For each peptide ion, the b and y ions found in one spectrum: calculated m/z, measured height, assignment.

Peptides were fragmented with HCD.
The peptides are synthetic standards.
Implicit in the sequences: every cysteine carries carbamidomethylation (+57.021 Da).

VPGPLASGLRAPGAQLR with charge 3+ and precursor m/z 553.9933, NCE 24
  175.119,0.01 <y1>
  197.128,0.15 <b2>
  254.150,0.05 <b3>
  321.190,0.01 <y6^2>
  351.203,0.01 <b4>
  434.759,0.01 <y8^2>
  464.287,0.01 <b5>
  491.301,0.01 <y9^2>
  519.812,0.07 <y10^2>
  535.324,0.02 <b6>
  544.320,0.01 <y5>
  563.328,0.24 <y11^2>
  598.847,0.25 <y12^2>
  622.356,0.01 <b7>
  641.373,0.02 <y6>
  655.389,0.09 <y13^2>
  686.888,0.01 <b15^2>
  703.915,0.24 <y14^2>
  712.410,0.01 <y7>
  732.426,1.00 <y15^2>
  743.430,0.01 <b16^2>
  780.952,0.34 <y16^2>

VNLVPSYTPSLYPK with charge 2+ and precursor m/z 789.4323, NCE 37
  147.113,0.02 <y1>
  214.119,1.00 <b2>
  244.166,0.10 <y2>
  327.203,0.41 <b3>
  407.229,0.05 <y3>
  426.271,0.01 <b4>
  520.313,0.01 <y4>
  576.800,0.01 <y10^2>
  607.345,0.01 <y5>
  704.398,0.10 <y6>
  805.445,0.02 <y7>
  968.509,0.01 <y8>
  971.520,0.01 <b9>
  1055.541,0.01 <y9>
  1152.594,0.09 <y10>
  1251.662,0.01 <y11>
  1364.746,0.01 <y12>

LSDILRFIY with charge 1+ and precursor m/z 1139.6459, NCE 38
  201.123,0.23 <b2>
  316.150,1.00 <b3>
  429.234,0.38 <b4>
  542.318,0.06 <b5>
  598.335,0.07 <y4>
  698.420,0.34 <b6>
  711.419,0.07 <y5>
  824.503,0.63 <y6>
  845.488,0.11 <b7>
  939.530,0.07 <y7>
  958.572,0.07 <b8>

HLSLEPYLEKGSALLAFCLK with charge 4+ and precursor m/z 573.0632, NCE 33
  147.113,0.07 <y1>
  251.150,0.39 <b2>
  260.197,0.13 <y2>
  284.152,0.05 <y4^2>
  319.670,0.05 <y5^2>
  338.182,0.07 <b3>
  339.184,0.06 <b6^2>
  376.212,0.06 <y6^2>
  420.228,0.27 <y3>
  451.266,0.16 <b4>
  477.258,0.03 <b8^2>
  567.296,0.71 <y4>
  570.648,0.04 <y15^3>
  580.309,0.71 <b5>
  604.347,0.03 <y11^2>
  634.338,0.03 <b11^2>
  638.333,1.00 <y5>
  668.868,0.04 <y12^2>
  677.352,0.04 <b18^3>
  677.362,0.04 <b6>
  677.854,0.07 <b12^2>
  713.372,0.18 <b13^2>
  725.410,0.10 <y13^2>
  751.417,0.36 <y6>
  769.914,0.15 <b14^2>
  806.942,0.05 <y14^2>
  826.456,0.03 <b15^2>
  840.425,0.14 <b7>
  855.468,0.10 <y15^2>
  935.509,0.03 <b17^2>
  953.509,0.18 <b8>
  1079.592,0.05 <y10>
  1082.552,0.17 <b9>
  1210.647,0.03 <b10>

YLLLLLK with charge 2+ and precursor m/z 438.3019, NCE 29
  147.113,0.08 <y1>
  260.197,0.12 <y2>
  277.155,0.28 <b2>
  373.281,0.10 <y3>
  486.365,0.21 <y4>
  599.449,1.00 <y5>
  712.533,0.28 <y6>

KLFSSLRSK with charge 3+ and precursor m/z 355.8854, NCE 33
  147.113,0.04 <y1>
  234.145,0.04 <y2>
  242.186,0.03 <b2>
  252.169,0.01 <y4^2>
  295.685,0.04 <y5^2>
  339.201,0.08 <y6^2>
  389.255,0.02 <b3>
  390.246,0.09 <y3>
  412.735,0.09 <y7^2>
  460.272,0.01 <b8^2>
  469.277,0.03 <y8^2>
  476.287,0.01 <b4>
  503.330,0.13 <y4>
  563.319,0.01 <b5>
  590.362,0.37 <y5>
  677.394,1.00 <y6>
  824.462,0.27 <y7>

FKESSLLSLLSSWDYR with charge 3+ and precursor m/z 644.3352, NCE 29
  175.119,0.04 <y1>
  276.171,0.04 <b2>
  320.148,0.01 <y4^2>
  338.182,0.38 <y2>
  363.664,0.01 <y5^2>
  403.226,0.01 <b7^2>
  405.213,0.01 <b3>
  407.180,0.01 <y6^2>
  446.742,0.04 <b8^2>
  453.209,0.09 <y3>
  463.722,0.01 <y7^2>
  492.245,0.01 <b4>
  503.284,0.02 <b9^2>
  559.826,0.01 <b10^2>
  579.277,0.02 <b5>
  603.342,0.01 <b11^2>
  639.289,0.21 <y4>
  692.361,0.12 <b6>
  726.321,0.34 <y5>
  805.445,0.09 <b7>
  813.353,1.00 <y6>
  892.465,0.20 <y15^2>
  892.477,0.20 <b8>
  926.437,0.35 <y7>
  1005.562,0.21 <b9>
  1039.521,0.05 <y8>
  1118.646,0.02 <b10>
  1126.553,0.08 <y9>
  1205.678,0.01 <b11>

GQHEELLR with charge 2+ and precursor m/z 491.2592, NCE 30
  175.119,0.11 <y1>
  186.087,0.09 <b2>
  288.203,0.04 <y2>
  323.146,0.09 <b3>
  398.719,1.00 <y6^2>
  401.287,0.07 <y3>
  452.189,0.04 <b4>
  462.749,0.01 <y7^2>
  530.330,0.20 <y4>
  581.231,0.03 <b5>
  659.372,0.40 <y5>
  694.315,0.03 <b6>
  796.431,0.37 <y6>
  807.400,0.02 <b7>

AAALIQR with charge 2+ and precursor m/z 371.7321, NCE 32
  143.081,0.71 <b2>
  175.119,0.35 <y1>
  214.119,0.29 <b3>
  265.176,0.03 <y4^2>
  300.695,0.01 <y5^2>
  303.178,0.29 <y2>
  327.203,0.02 <b4>
  416.262,0.82 <y3>
  529.346,0.57 <y4>
  600.383,1.00 <y5>
  671.420,0.17 <y6>

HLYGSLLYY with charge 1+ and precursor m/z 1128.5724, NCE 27
  182.081,0.12 <y1>
  251.150,1.00 <b2>
  414.214,0.42 <b3>
  471.235,0.25 <b4>
  558.267,0.30 <b5>
  671.351,0.64 <b6>
  784.435,0.56 <b7>
  947.499,0.21 <b8>